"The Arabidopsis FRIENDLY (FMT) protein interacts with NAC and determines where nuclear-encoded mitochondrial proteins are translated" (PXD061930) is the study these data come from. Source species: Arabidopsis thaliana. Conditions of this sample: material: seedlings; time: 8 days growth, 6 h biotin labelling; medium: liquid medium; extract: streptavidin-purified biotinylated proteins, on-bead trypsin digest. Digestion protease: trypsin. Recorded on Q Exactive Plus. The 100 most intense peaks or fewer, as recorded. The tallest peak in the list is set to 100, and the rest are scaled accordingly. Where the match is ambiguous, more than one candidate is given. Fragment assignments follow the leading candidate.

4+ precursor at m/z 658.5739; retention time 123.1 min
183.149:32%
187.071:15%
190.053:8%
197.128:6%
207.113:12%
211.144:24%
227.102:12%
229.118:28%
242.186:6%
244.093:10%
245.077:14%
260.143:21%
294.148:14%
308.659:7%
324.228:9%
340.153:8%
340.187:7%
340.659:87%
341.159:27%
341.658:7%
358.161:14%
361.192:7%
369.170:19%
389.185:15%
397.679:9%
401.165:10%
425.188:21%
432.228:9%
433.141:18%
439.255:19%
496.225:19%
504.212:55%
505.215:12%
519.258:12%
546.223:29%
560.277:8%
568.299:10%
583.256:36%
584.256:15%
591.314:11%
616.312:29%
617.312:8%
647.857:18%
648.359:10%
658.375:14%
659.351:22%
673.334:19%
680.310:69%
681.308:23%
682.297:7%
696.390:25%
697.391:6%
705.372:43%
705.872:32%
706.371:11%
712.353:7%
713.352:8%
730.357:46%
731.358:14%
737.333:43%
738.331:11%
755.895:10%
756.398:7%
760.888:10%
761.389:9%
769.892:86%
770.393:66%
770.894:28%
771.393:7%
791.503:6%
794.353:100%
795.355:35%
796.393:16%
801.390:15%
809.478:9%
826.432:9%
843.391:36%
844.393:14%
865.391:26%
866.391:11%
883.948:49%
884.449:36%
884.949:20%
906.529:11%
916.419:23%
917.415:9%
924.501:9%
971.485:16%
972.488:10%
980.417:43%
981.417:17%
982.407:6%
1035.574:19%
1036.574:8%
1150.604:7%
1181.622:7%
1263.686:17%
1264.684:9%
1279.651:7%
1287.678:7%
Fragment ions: 294.15 -> y_2 | 425.19 -> y_3 | 496.23 -> y_4 | 583.26 -> y_5 | 680.31 -> y_6 | 340.66 -> y_6^2+ | 737.33 -> y_7 | 369.17 -> y_7^2+ | 794.35 -> y_8 | 397.68 -> y_8^2+ | 865.39 -> y_9 | 980.42 -> y_10 | 260.14 -> b_2 | 389.19 -> b_3 | 504.21 -> b_4 | 843.39 -> b_7 | 971.49 -> b_8 | 1181.62 -> b_10 | 591.31 -> b_10^2+ | 647.86 -> b_11^2+ | 705.37 -> b_12^2+ | 769.89 -> b_13^2+ | 826.43 -> b_14^2+ | 883.95 -> b_15^2+ | 432.23 -> y_4-CH4SO | 519.26 -> y_5-CH4SO | 616.31 -> y_6-CH4SO | 308.66 -> y_6-CH4SO^2+ | 673.33 -> y_7-CH4SO | 730.36 -> y_8-CH4SO | 801.39 -> y_9-CH4SO | 916.42 -> y_10-CH4SO | 760.89 -> b_13-H2O^2+ | 361.19 -> a_3 | 183.15 -> int PI-CO | 187.07 -> int DA | 211.14 -> int PI | 227.10 -> int PE | 229.12 -> int LD | 242.19 -> int LK | 244.09 -> int DAG | 245.08 -> int ED | 324.23 -> int PIL | 340.15 -> int LDE-H2O | 340.19 -> int PEL | 358.16 -> int LDE | 439.26 -> int PILD | 568.30 -> int PILDE | 341.16 -> y_6^2+ M+1 | 341.66 -> y_6^2+ M+2 | 505.22 -> b_4 M+1 | 584.26 -> y_5 M+1 | 617.31 -> y_6-CH4SO M+1 | 648.36 -> b_11^2+ M+1 | 681.31 -> y_6 M+1 | 705.87 -> b_12^2+ M+1 | 706.37 -> b_12^2+ M+2 | 731.36 -> y_8-CH4SO M+1 | 738.33 -> y_7 M+1 | 761.39 -> b_13-H2O^2+ M+1 | 770.39 -> b_13^2+ M+1 | 770.89 -> b_13^2+ M+2 | 771.39 -> b_13^2+ M+3 | 795.36 -> y_8 M+1 | 844.39 -> b_7 M+1 | 866.39 -> y_9 M+1 | 884.45 -> b_15^2+ M+1 | 884.95 -> b_15^2+ M+2 | 917.42 -> y_10-CH4SO M+1 | 972.49 -> b_8 M+1 | 981.42 -> y_10 M+1
Candidate: MKEDPELKPILDEIDAGGPSAMM(ox)K
ID confidence: likely, 75%
Lower-ranked matches: MKEDPELKPILDEIDAGGPSAM(ox)MK, unlikely, 25%
These differ only in where the modification sits.